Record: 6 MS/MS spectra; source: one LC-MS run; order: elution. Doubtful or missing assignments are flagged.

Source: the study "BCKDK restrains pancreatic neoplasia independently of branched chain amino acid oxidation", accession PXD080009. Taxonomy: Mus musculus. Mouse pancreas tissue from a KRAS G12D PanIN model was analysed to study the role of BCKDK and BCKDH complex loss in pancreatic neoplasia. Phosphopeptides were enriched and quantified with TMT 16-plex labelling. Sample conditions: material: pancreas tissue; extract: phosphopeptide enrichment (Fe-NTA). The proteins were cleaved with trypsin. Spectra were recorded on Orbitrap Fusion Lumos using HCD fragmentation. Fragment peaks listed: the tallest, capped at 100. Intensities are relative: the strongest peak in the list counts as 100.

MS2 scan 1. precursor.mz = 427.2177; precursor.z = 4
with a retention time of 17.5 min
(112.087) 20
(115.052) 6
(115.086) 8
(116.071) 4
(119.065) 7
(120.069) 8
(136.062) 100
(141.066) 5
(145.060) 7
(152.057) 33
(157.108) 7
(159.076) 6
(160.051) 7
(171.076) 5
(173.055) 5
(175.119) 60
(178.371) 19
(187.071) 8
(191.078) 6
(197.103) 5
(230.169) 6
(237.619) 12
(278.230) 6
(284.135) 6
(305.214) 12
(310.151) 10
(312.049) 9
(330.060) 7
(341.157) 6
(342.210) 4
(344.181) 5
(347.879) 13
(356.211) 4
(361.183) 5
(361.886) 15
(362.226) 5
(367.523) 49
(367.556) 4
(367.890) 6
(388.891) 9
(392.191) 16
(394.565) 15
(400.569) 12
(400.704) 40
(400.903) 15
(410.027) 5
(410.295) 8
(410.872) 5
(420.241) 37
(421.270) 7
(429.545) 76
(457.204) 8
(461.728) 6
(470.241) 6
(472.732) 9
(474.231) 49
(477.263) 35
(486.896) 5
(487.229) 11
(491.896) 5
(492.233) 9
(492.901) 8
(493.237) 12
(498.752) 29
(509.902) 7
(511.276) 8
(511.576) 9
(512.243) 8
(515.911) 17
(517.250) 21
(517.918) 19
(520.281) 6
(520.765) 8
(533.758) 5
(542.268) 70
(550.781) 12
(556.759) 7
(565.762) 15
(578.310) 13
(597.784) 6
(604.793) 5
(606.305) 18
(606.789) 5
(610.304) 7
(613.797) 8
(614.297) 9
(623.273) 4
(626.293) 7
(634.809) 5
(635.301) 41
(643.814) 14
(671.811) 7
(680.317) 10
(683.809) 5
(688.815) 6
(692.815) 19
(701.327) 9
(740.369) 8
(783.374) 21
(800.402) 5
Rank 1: (+304.21)-DGESGRP(+15.99)GRP(+15.99)GER
Estimated probability: 90%
Chemical formula: C61[13C]7H113N23[15N]2O26; Theoretical neutral mass: 1704.8464 Da; Matched intensity: 50%; Source protein: Collagen alpha-1(III) chain (Col3a1, P08121); Residues: 229-241; Protein's organism: Mus musculus
Ion assignments: y1 = 175.119; y3 = 361.183; y4 = 474.231; y4++ = 237.619; y6++ = 344.181; y7 = 800.402; y7++ = 400.704; y10++ = 550.781; y10+++ = 367.523; y12++ = 643.814; y12+++ = 429.545; b1 = 420.241; b2 = 477.263; b3 = 606.305; y1-H2O = 157.108; y4-NH3 = 457.204; y7-NH3 = 783.374; y7-NH3++ = 392.191; y8-NH3++ = 470.241; y9-NH3++ = 498.752; y10-NH3++ = 542.268; y11-NH3++ = 606.789; y12-H2O++ = 634.809; y12-NH3++ = 635.301; a3 = 578.310; internal-SG = 145.060; internal-GE-CO = 159.076; internal-P(+15.99)G = 171.076; internal-GE = 187.071; internal-P(+15.99)GRP(+15.99)GE = 626.293; immonium R-NH3 = 112.087; cleaved tag = 305.214

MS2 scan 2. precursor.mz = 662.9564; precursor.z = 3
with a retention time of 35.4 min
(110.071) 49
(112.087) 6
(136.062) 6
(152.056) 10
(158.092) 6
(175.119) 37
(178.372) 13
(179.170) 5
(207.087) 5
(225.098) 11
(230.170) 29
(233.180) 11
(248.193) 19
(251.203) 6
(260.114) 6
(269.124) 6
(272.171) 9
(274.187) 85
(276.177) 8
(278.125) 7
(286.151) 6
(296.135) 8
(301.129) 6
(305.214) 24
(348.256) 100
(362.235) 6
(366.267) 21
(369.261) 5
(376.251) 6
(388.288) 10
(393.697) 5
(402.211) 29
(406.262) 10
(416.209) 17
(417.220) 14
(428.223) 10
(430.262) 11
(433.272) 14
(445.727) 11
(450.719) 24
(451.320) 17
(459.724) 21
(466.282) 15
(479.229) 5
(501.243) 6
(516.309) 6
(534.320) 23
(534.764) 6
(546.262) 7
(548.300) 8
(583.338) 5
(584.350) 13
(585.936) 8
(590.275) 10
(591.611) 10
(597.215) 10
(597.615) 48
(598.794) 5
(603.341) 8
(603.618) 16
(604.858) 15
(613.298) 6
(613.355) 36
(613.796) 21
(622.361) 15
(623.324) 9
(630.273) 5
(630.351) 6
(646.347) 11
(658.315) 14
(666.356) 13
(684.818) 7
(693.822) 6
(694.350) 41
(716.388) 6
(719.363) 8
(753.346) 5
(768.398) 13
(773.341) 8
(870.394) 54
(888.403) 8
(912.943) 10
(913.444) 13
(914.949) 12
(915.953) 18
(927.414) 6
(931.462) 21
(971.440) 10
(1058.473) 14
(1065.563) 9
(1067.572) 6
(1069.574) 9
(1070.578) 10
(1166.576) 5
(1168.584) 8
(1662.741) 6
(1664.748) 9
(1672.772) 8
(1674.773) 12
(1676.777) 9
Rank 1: (+304.21)-TQC(+57.02)HSTPDS(+79.97)AEDVR
Estimated probability: 75%
Lower-ranked matches: (+304.21)-TQC(+57.02)HST(+79.97)PDSAEDVR (20%); (+304.21)-TQC(+57.02)HS(+79.97)TPDSAEDVR (5%)
Source protein: Alpha-2-HS-glycoprotein (Ahsg, P29699); Residues: 130-143; Protein's organism: Mus musculus
Ion assignments, assuming the first: y1 = 175.119; y2 = 274.187; b1 = 406.262; b2 = 534.320; b3 = 694.350; b4++ = 416.209; b5++ = 459.724; y1-NH3 = 158.092; y6-H3PO4 = 658.315; y7-H3PO4 = 773.341; y8-H3PO4 = 870.394; y9-H3PO4 = 971.440; y10-H3PO4 = 1058.473; b2-H2O = 516.309; b5-H2O++ = 450.719; b6-H2O++ = 501.243; a3 = 666.356; immonium H = 110.071; immonium R-NH3 = 112.087; cleaved tag = 305.214

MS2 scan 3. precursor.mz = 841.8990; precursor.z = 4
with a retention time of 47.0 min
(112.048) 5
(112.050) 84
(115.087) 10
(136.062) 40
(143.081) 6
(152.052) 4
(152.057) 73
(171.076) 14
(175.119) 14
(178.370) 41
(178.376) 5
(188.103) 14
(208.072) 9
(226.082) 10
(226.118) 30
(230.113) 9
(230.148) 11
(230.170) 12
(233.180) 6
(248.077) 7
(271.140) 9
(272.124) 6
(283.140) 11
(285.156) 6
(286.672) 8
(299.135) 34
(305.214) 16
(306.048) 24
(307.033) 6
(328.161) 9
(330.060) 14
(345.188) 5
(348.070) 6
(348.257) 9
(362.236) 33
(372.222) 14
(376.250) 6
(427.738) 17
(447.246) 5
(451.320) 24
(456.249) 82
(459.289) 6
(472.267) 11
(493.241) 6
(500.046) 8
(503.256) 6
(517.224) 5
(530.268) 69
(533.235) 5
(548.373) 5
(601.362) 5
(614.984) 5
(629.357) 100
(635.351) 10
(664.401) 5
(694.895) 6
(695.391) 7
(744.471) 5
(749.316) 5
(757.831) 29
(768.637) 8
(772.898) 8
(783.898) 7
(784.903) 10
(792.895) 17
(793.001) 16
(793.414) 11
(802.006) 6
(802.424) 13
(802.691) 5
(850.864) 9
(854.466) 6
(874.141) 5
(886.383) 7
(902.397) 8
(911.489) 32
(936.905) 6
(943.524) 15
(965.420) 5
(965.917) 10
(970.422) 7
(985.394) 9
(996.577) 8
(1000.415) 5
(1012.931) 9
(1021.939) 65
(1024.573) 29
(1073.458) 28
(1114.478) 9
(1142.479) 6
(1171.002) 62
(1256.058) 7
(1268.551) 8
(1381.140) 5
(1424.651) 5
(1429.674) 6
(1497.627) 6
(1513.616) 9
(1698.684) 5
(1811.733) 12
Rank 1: (+304.21)-GPP(+15.99)GPQGLP(+15.99)GQP(+15.99)GTAGEP(+15.99)GRDGNP(+15.99)GSDGQP(+15.99)GR
Estimated probability: 75%
Lower-ranked matches: none of these (25%)
Ion assignments: y1 = 175.119; y3 = 345.188; y5 = 530.268; y9 = 902.397; y11 = 1073.458; y15++ = 757.831; y17++ = 850.864; y18++ = 886.383; y19++ = 936.905; y20++ = 965.420; y21++ = 1021.939; y23++ = 1114.478; y24++ = 1171.002; y26++ = 1256.058; b1 = 362.236; b2 = 459.289; b4 = 629.357; b6 = 854.466; b7 = 911.489; b8 = 1024.573; y3-NH3 = 328.161; y15-NH3 = 1497.627; y15-NH3++ = 749.316; y21-H2O++ = 1012.931; a4 = 601.362; a8 = 996.577; internal-GTA = 230.113; internal-P(+15.99)GT = 272.124; internal-GPQ = 283.140; internal-P(+15.99)GQ = 299.135; internal-PP(+15.99)GPQ = 493.241; cleaved tag = 305.214; y20++ isotope = 965.917

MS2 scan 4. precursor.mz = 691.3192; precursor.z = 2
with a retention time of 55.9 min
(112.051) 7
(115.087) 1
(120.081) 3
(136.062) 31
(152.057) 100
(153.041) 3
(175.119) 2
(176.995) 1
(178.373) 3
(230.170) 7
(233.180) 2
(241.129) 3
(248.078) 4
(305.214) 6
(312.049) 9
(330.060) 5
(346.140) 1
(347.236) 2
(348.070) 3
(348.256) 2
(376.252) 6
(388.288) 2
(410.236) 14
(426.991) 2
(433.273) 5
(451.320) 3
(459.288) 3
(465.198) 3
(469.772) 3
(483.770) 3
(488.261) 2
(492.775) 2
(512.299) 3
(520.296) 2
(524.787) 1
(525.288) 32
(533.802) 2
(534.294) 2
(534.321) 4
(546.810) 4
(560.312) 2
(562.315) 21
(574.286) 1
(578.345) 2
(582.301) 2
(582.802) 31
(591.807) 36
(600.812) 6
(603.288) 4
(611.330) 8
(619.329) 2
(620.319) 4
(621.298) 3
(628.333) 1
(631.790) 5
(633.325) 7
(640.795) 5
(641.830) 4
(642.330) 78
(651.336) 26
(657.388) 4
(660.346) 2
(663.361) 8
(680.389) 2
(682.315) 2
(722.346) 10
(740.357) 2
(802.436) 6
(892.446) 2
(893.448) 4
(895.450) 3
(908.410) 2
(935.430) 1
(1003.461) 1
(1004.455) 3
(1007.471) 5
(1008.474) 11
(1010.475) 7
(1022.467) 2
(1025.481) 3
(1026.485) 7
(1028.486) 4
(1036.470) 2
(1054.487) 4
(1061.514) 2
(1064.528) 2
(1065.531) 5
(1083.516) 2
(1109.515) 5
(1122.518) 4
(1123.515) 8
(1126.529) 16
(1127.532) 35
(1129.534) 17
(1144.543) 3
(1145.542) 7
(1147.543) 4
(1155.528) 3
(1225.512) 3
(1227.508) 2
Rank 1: (+304.21)-AGETRFT(+79.97)DT
Estimated probability: 99%
Chemical formula: C49[13C]7H90N13[15N]2O23P; Theoretical neutral mass: 1380.6247 Da; Matched intensity: 35%; Source protein: Elongation factor 2 (Eef2, P58252); Residues: 51-59; Protein's organism: Mus musculus
Ion assignments: b1 = 376.252; b2 = 433.273; b3 = 562.315; b4 = 663.361; b5++ = 410.236; b6++ = 483.770; b7 = 1147.543; b8++ = 631.790; y4-H3PO4 = 465.198; y5-H3PO4 = 621.298; y6-H3PO4 = 722.346; y8-H3PO4 = 908.410; b5-NH3 = 802.436; b7-H2O = 1129.534; b7-H3PO4++ = 525.288; b8-H3PO4++ = 582.802; a1 = 348.256; a3 = 534.321; prec-H3PO4++ = 642.330; prec-H2O++ = 682.315; immonium F = 120.081; cleaved tag = 305.214

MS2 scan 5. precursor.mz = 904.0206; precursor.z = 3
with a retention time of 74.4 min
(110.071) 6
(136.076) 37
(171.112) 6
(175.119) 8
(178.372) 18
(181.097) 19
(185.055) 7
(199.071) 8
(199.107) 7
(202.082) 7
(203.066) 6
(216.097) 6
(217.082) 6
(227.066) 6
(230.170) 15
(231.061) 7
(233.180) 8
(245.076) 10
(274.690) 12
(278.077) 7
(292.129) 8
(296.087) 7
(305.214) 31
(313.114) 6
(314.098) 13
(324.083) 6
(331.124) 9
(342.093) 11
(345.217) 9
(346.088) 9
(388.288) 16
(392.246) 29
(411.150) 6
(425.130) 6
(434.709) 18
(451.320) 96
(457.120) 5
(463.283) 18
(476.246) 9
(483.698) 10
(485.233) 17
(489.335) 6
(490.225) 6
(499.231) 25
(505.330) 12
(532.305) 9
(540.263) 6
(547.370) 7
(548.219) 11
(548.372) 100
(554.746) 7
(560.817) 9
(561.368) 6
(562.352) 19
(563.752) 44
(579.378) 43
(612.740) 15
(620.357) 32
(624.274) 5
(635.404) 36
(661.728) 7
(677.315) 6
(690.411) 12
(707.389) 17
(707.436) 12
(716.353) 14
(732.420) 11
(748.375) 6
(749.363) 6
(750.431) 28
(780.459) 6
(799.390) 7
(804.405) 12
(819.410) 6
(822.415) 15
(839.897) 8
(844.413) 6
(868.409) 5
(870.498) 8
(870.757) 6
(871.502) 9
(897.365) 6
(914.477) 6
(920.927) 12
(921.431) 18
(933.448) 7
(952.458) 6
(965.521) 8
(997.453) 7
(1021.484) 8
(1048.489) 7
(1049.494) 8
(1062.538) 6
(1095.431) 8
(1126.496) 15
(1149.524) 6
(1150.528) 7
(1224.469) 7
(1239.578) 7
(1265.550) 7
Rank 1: (+304.21)-SAS(+79.97)S(+79.97)DT(+79.97)S(+79.97)EELNSQDSPK(+304.21)
Estimated probability: 95%
Chemical formula: C85[13C]14H166N22[15N]4O53P4; Theoretical neutral mass: 2709.0395 Da; Matched intensity: 31%; Source protein: Na(+)/H(+) exchange regulatory cofactor NHE-RF1 (Nherf1, P70441); Residues: 283-299; Protein's organism: Mus musculus
Ion assignments: y1 = 451.320; y2 = 548.372; y2++ = 274.690; y3 = 635.404; y4 = 750.431; y6 = 965.521; b1 = 392.246; b2 = 463.283; y4-H2O = 732.420; y7-NH3 = 1062.538; b3-H3PO4 = 532.305; internal-SQD-H2O = 313.114; internal-SQD = 331.124; cleaved tag = 305.214

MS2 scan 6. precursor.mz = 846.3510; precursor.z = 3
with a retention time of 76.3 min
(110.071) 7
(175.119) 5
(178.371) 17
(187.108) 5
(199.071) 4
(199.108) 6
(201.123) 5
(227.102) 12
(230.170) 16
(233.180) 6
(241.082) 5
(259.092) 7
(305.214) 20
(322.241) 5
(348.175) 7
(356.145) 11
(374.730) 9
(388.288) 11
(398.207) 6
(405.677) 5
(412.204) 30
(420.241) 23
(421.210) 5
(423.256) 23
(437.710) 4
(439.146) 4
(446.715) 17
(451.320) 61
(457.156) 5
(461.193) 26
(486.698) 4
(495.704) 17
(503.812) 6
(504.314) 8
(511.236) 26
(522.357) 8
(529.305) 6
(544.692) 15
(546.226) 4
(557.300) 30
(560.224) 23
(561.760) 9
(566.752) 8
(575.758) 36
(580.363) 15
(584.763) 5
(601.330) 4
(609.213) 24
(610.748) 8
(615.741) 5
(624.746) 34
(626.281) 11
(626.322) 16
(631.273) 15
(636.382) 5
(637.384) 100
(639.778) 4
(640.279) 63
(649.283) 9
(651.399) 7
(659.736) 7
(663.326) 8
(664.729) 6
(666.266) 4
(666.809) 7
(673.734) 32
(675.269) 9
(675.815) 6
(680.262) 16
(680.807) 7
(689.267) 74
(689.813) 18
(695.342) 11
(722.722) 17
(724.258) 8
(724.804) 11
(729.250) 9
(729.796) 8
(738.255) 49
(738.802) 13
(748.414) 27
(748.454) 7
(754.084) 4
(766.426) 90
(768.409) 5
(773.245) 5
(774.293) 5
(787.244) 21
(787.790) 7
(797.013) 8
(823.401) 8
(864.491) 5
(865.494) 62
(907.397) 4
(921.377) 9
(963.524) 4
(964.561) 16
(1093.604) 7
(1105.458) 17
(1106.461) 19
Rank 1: (+304.21)-DHS(+79.97)S(+79.97)QS(+79.97)EEEVVEGEK(+304.21)
Estimated probability: 95%
Chemical formula: C83[13C]14H158N21[15N]4O47P3; Theoretical neutral mass: 2536.0306 Da; Matched intensity: 45%; Source protein: BCL2/adenovirus E1B 19 kDa protein-interacting protein 3-like (Bnip3l, Q9Z2F7); Residues: 114-128; Protein's organism: Mus musculus
Ion assignments: y1 = 451.320; y2 = 580.363; y3 = 637.384; y4 = 766.426; y5 = 865.494; y6 = 964.561; y7 = 1093.604; b1 = 420.241; b2 = 557.300; b8++ = 722.722; b9++ = 787.244; y4-H2O = 748.414; b3-H3PO4 = 626.322; b5-H3PO4 = 921.377; b5-H3PO4++ = 461.193; b6-H3PO4++ = 544.692; b7-H3PO4++ = 609.213; b8-H3PO4++ = 673.734; b9-H3PO4++ = 738.255; b10-H3PO4++ = 787.790; a2 = 529.305; internal-EE-H2O = 241.082; internal-EE = 259.092; immonium H = 110.071; cleaved tag = 305.214